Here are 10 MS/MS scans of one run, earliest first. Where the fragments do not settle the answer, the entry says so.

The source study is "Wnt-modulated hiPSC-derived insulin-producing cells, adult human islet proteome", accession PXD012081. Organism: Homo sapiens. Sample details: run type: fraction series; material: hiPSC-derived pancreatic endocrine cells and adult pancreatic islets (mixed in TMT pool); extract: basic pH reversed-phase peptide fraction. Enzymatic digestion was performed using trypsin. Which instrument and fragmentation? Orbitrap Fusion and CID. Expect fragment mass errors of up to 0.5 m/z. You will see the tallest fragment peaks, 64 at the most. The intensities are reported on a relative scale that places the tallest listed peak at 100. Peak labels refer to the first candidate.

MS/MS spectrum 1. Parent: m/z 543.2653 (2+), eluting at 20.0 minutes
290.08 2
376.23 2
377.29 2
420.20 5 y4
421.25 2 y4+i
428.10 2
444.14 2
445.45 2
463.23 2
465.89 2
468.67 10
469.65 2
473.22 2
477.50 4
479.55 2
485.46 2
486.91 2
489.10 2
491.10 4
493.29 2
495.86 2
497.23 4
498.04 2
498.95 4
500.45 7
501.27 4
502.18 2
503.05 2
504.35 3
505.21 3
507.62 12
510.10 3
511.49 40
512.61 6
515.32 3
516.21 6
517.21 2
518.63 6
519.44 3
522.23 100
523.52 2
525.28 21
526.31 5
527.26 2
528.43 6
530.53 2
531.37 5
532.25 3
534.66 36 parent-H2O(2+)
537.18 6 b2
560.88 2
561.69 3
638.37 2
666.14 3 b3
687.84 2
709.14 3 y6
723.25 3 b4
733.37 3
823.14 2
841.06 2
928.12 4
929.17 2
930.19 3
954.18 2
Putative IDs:
- [TMT6plex]-FC[Carbamidomethyl]EGSTR (90%)

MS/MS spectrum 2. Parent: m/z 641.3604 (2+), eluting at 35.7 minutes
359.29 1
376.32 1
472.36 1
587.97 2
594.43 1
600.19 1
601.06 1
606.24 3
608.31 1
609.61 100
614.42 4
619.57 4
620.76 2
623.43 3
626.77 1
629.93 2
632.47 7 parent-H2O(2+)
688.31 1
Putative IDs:
- [TMT6plex]-EISEAM[Oxidation]K[TMT6plex] (80%)
- [TMT6plex]-EEISSMK[TMT6plex] (10%)

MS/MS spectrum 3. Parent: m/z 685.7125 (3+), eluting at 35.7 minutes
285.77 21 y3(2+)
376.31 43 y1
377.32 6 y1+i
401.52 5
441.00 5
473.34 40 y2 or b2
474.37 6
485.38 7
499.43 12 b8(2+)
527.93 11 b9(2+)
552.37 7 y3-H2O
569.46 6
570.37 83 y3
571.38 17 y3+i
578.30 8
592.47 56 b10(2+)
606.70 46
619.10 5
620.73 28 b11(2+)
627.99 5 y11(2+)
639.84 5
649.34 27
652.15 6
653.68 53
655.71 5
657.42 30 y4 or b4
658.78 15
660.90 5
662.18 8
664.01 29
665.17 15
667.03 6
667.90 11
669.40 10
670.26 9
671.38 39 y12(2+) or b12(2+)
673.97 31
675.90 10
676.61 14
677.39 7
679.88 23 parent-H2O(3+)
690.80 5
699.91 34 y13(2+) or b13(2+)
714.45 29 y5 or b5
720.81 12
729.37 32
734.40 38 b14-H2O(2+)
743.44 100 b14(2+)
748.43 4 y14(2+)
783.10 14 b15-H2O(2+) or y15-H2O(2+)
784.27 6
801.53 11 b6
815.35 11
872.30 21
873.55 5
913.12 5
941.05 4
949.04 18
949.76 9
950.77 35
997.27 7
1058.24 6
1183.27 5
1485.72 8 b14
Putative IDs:
- [TMT6plex]-SRSPGSPVGEGTGSPPK[TMT6plex] (99%)

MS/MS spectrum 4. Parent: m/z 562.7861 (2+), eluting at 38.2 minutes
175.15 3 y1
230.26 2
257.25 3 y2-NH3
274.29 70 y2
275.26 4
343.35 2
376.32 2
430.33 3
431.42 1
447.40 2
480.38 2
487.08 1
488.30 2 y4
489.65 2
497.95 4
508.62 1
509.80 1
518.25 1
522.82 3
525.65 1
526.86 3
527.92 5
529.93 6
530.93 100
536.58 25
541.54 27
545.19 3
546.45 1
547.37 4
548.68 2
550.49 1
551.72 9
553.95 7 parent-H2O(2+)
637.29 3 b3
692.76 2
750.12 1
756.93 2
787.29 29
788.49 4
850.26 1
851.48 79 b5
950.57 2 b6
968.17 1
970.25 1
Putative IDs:
- [TMT6plex]-M[Oxidation]MEVDVR (55%)
- [TMT6plex]-MM[Oxidation]EVDVR (40%)

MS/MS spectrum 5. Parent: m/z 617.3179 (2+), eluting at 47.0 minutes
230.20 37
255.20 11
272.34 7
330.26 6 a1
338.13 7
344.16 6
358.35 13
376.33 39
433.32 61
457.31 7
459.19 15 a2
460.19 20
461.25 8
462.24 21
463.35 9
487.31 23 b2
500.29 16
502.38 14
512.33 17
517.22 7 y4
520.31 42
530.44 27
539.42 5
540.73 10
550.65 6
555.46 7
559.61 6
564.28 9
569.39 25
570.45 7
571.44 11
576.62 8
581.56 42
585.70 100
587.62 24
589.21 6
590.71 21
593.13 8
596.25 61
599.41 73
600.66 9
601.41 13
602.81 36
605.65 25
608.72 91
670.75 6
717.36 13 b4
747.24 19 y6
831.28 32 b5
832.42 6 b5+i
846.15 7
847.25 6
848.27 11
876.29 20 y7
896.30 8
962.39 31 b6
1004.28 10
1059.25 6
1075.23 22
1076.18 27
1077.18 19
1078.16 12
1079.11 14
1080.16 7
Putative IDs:
- [TMT6plex]-QEMVNMPR (95%)

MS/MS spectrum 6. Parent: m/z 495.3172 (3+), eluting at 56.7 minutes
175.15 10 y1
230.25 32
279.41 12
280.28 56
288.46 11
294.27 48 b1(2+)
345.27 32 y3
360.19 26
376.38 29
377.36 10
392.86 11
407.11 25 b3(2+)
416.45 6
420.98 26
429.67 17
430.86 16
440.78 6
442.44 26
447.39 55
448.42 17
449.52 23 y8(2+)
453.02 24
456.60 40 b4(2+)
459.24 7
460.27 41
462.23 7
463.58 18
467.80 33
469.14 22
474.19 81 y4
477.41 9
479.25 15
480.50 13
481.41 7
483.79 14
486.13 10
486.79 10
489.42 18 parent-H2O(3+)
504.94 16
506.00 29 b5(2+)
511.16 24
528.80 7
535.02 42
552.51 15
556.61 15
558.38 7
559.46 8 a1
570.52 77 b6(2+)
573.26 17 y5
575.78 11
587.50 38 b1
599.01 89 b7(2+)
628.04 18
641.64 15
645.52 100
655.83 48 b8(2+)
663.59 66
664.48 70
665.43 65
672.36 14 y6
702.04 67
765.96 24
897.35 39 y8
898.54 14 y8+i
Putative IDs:
- [TMT6plex]-K[TMT6plex]PQVVEGLR (99%)

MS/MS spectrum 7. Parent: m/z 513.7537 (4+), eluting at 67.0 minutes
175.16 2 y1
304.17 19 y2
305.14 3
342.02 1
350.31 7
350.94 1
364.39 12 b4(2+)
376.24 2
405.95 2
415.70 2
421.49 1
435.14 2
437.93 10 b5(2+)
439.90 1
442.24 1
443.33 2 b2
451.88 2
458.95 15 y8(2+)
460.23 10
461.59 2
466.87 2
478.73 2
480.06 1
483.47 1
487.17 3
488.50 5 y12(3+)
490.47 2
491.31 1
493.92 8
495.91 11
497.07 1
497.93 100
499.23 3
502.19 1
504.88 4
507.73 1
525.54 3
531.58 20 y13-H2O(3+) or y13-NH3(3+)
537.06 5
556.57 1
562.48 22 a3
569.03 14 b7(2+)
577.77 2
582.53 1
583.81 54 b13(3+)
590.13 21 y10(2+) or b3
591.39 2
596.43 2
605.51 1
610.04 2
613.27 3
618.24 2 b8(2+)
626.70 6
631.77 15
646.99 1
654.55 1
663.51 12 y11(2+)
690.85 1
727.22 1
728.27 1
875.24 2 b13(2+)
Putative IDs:
- [TMT6plex]-VNFHM[Oxidation]FDVGGQRDER (98%)

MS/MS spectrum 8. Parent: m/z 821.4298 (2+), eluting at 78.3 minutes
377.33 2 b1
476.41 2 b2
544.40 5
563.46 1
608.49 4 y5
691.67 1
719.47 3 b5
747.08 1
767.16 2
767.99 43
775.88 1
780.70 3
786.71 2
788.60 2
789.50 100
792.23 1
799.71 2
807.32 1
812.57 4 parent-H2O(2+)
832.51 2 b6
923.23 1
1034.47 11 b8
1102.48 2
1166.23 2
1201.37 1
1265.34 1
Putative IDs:
- [TMT6plex]-FVSGVLSDQM[Oxidation]SAR (90%)

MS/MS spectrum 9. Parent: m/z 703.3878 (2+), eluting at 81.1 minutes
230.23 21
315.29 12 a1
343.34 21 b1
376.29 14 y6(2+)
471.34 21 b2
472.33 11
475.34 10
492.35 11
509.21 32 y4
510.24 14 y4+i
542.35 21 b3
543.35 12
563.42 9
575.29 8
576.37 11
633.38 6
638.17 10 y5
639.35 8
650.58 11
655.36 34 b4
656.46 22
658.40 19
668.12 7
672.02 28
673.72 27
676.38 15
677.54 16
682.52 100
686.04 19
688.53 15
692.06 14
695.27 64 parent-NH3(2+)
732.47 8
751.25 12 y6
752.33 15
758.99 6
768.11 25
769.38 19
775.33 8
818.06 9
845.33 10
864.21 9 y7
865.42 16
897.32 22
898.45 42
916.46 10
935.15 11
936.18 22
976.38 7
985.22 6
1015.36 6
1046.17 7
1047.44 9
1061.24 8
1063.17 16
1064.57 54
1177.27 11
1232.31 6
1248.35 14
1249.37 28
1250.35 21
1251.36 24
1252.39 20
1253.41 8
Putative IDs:
- [TMT6plex]-IQAIIESC[Carbamidomethyl]SR (99%)

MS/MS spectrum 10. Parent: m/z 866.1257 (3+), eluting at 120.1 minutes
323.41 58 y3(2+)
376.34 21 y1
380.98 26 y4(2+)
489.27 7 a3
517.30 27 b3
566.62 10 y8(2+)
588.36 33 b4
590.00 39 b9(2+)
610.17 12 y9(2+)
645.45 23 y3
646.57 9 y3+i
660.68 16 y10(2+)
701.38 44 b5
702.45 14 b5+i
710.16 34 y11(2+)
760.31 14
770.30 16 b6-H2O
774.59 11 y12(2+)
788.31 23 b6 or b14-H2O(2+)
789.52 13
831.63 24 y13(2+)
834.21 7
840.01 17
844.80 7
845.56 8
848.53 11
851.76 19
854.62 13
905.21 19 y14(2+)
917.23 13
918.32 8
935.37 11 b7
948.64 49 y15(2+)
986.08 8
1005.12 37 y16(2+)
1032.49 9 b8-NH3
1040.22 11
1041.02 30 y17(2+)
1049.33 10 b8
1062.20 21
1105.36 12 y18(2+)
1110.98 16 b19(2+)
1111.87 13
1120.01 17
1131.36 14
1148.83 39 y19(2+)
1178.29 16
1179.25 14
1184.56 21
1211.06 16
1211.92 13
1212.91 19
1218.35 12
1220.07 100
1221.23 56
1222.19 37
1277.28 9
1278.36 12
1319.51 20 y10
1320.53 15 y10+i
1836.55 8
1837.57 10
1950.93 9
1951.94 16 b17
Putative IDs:
- [TMT6plex]-ASEALSFNEVTSGAQDDLRK[TMT6plex] (99%)